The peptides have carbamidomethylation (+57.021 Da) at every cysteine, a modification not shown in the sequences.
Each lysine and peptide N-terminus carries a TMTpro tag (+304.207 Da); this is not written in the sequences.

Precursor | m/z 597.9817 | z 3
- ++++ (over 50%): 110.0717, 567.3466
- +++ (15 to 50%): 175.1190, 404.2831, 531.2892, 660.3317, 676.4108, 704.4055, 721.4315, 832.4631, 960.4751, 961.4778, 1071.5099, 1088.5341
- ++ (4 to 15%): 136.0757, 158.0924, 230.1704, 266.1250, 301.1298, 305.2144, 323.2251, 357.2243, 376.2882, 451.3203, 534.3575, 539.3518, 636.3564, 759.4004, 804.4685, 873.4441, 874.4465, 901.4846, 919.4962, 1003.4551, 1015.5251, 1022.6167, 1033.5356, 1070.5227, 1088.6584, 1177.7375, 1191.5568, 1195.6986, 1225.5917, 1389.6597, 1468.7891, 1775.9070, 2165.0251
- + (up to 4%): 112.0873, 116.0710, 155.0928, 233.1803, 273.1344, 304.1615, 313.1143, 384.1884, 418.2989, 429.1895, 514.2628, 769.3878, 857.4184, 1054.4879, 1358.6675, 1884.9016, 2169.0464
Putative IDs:
1) VYHQSNVENLER [almost certain, 99%]
Mods: only the fixed ones
Formula: C71[13C]7H123N21[15N]2O25
Monoisotopic mass: 1790.9236 Da
Backbone bonds with an ion: 10 of 11
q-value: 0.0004
Protein match: Plectin isoform X1 (LOC103048428, A0A9F3QTW4)
Position in protein: 213-224
Precursor neutral mass: 1790.923 Da
Ion assignments:
imm H 110.0717
imm R-NH3 112.0873
imm Y 136.0757
y1-NH3 158.0924
y1 175.1190
int HQ 266.1250
int YH-CO 273.1344
int YH 301.1298
y2 304.1615
tag ion 305.2144
a1 376.2882
b1 404.2831
int YHQ 429.1895
y4-NH3 514.2628
y4 531.2892
a2 539.3518
b2 567.3466
y5 660.3317
a3 676.4108
b3 704.4055
y6 759.4004
a4 804.4685
b4 832.4631
y7 873.4441
b5-H2O 901.4846
b5 919.4962
y8 960.4751
b6-H2O 1015.5251
b6 1033.5356
y9-H2O 1070.5227
y9-NH3 1071.5099
y9 1088.5341
y10 1225.5917
b9-NH3 1358.6675

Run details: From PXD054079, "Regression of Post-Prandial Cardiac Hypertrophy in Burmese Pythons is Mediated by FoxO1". This one is from Python bivittatus. Sample conditions: material: heart ventricle tissue; mixed: pooled feeding timepoints (TMT multiplex). The proteins were cleaved with trypsin. Data were collected on Q Exactive HF-X. Note that fragments of known charge are reported as if singly charged.